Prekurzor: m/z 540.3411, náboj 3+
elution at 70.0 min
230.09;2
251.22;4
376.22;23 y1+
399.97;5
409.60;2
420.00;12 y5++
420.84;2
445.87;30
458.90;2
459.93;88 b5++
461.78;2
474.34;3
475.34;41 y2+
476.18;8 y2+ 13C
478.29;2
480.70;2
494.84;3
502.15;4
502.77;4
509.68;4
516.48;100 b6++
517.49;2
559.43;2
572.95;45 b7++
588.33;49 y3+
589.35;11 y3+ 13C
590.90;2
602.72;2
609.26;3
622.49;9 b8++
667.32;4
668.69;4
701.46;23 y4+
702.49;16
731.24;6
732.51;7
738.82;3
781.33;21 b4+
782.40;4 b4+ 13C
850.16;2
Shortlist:
1. (+229.16)-FYQIHLLVK(+229.16) (confident)
Chemical formula: C74[13C]8H129N15[15N]2O16 | Theoretical neutral mass: 1618.0012 Da | Precursor error: +0.1 ppm | Bond coverage: 5 of 8 | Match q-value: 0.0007 | Protein: Potassium channel tetramerisation domain containing 14 (Kctd14, A0A0U1RNG7) | Protein positions: 150-158 | Neutral mass: 1618.001 Da | Residues the ladder does not order: F1-I4

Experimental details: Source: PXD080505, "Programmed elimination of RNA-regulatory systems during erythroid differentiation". The study's record names Homo sapiens and Mus musculus. Conditions of this sample: material: sorted blood reticulocytes; method: TMT multiplexed, SPS-MS3 with FAIMS; fraction: BPRP fraction 02. Proteins were digested with trypsin. The fragmentation method was CID. MS2 resolution: low (0.5 m/z tolerance).